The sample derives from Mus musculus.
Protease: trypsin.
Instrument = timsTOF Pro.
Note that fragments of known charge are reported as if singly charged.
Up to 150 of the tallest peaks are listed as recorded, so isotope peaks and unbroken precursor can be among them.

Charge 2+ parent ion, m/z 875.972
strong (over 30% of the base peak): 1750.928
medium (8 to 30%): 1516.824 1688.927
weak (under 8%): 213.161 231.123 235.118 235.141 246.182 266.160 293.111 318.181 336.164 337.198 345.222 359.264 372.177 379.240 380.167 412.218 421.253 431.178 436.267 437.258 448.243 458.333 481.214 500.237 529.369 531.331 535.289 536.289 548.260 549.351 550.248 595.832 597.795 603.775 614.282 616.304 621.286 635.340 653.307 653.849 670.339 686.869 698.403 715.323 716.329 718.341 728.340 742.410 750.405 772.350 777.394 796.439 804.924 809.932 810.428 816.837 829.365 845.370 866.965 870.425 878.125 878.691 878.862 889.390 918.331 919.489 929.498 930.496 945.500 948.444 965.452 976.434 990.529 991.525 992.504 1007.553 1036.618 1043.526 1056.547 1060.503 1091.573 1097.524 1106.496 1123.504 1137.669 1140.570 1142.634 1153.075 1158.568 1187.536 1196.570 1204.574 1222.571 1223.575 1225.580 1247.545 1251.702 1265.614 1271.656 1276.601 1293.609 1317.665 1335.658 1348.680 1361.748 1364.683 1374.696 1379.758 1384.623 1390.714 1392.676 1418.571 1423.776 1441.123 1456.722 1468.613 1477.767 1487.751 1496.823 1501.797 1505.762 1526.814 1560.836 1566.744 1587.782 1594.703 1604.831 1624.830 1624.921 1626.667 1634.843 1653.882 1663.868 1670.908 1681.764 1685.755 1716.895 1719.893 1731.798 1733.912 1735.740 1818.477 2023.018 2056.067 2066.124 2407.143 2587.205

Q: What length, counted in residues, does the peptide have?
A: The peptide has 16 residues.

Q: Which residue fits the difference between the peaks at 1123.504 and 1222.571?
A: Gap: 99.067 | Match: valine (V) | Residue mass: 99.068

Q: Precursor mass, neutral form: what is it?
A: Neutral mass: 1749.929 Da; formula: (m/z − 1.00728) × 2.

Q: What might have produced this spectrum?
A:
- PHHQNTGGFFVAVLVK: 99%

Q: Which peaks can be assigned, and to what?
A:
ion	m/z
prec	1750.928
y14	1516.824
b12	1293.609
b13	1392.676
b14	1505.762
y15	1653.882
b10	1123.504
b11	1222.571
b3	372.177
b15	1604.831
a13	1364.683
b9	976.434
b2	235.118
b4	500.237
y3	359.264
b5	614.282
prec-H2O^2+	866.965
y5	529.369
y4	458.333
y12	1251.702
y10	1036.618
y14-NH3^2+	750.405
b6	715.323
y13	1379.758
a12	1265.614
a9	948.444
b8	829.365
b14-H2O	1487.751
internal-FVA	318.181
b7	772.350
internal-HQN	380.167
y2	246.182
b11 isotope	1223.575
y11	1137.669
y13-H2O	1361.748
a14	1477.767
internal-HQNT	481.214

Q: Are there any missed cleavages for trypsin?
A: None.

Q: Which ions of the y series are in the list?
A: y2, y3, y4, y5, y10, y11, y12, y13, y14 and y15.

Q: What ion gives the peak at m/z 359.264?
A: m/z 359.264 is assigned as y3, that is, the last 3 residues (LVK), charge 1+.

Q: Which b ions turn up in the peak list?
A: b2, b3, b4, b5, b6, b7, b8, b9, b10, b11, b12, b13, b14 and b15.